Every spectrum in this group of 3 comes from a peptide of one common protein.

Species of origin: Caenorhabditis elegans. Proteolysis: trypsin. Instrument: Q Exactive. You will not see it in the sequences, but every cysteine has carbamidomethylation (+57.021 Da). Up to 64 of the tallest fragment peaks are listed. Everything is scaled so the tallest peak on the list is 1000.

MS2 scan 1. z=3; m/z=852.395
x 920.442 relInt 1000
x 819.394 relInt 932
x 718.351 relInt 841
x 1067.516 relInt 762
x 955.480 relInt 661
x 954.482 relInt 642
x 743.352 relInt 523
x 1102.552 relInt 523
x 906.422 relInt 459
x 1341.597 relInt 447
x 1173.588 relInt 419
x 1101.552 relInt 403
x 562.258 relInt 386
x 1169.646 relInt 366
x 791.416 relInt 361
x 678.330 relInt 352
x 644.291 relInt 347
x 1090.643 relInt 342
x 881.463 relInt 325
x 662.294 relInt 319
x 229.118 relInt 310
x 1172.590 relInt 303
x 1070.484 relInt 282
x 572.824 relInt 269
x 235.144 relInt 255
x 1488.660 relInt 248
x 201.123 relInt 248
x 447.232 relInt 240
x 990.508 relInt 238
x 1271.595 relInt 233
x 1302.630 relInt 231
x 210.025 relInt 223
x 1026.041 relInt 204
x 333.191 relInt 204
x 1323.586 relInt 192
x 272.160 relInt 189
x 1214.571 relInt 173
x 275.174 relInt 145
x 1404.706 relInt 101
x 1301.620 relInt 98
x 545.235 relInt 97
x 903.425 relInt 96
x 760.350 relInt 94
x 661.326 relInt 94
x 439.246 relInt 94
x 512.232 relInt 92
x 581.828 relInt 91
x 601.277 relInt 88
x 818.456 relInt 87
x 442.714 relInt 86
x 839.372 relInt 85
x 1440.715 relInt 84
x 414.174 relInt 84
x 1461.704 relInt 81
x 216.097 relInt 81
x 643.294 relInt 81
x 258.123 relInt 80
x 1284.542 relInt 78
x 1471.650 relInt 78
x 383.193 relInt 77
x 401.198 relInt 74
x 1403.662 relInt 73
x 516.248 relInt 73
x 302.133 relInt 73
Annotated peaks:
333.19 y2
447.23 y3
562.26 y4
661.33 y5
718.35 y6
819.39 y7
920.44 y8
1067.52 y9
1214.57 y10
1271.60 y11
644.29 b5
743.35 b6
906.42 b7
1341.60 b11
1488.66 b12
545.24 y4-NH3
401.20 y7-H2O^2+
903.43 y8-NH3
678.33 y12-NH3^2+
1323.59 b11-H2O
662.29 b11-H2O^2+
1471.65 b12-NH3
216.10 int(NT)
414.17 int(FEH)
Potential peptides: {"VMFEHVYYNTGFFTTGVDNWK": "99%"}

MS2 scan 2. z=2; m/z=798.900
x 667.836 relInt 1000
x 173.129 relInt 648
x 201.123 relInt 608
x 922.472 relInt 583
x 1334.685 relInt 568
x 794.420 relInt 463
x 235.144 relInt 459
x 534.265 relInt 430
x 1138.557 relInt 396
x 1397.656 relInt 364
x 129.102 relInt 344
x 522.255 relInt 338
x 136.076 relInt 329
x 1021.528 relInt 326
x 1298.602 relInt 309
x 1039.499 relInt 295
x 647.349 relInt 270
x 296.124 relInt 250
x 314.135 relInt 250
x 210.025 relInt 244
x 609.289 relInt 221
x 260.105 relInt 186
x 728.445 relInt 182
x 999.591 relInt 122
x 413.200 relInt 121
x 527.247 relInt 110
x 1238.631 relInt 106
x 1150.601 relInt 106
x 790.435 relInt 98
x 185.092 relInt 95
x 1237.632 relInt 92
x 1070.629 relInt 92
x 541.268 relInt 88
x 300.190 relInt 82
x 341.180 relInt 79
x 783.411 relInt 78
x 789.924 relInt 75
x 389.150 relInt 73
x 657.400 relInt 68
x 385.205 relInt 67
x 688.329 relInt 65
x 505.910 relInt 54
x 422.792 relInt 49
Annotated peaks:
534.27 y5
647.35 y6
794.42 y7
922.47 y8
1021.53 y9
1150.60 y10
1237.63 y11
1334.69 y12
667.84 y12^2+
235.14 a2
185.09 int(PS)
296.12 int(PSE-H2O)
314.14 int(PSE)
688.33 int(PSEVQF)
136.08 immonium Y
1238.63 y11 13C
Potential peptides: {"VYPSEVQFISQSGR": "99%"}
Further peaks fit a co-eluting peptide: TVVCVELSTSPDKY/2 at m/z 799.40, with b2 201.12, b3 300.19, y4 522.26, y5 609.29, y9 1039.50, y11 1298.60

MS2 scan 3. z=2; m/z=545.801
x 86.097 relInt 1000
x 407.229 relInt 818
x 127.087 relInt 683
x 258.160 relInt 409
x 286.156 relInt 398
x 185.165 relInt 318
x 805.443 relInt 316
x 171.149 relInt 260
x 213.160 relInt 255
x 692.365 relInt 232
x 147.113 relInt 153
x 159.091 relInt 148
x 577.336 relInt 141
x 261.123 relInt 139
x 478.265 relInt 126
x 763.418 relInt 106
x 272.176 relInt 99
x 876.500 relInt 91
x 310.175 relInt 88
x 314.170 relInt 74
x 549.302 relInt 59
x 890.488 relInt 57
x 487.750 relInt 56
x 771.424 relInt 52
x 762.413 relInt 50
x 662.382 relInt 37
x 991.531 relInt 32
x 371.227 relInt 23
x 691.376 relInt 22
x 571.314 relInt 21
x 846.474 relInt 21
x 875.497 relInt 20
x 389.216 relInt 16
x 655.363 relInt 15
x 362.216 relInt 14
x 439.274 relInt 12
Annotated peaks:
147.11 y1
310.18 y2
407.23 y3
577.34 y5
692.37 y6
805.44 y7
991.53 y8
286.16 b2
389.22 y3-H2O
487.75 y8-NH3^2+
763.42 b7-H2O
258.16 a2
261.12 int(PY)
86.10 immonium L/I
159.09 immonium W
Potential peptides: {"VWIDGIPYK": "99%"}

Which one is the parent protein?
Up-regulated in Daf-2 domain-containing protein (pud-4, M1ZJ62).

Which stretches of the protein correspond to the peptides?
VMFEHVYYNTGFFTTGVDNWK (56-76), VWIDGIPYK (99-107), VYPSEVQFISQSGR (134-147).

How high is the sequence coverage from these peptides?
Coverage: 44 of 162 residues, 27%.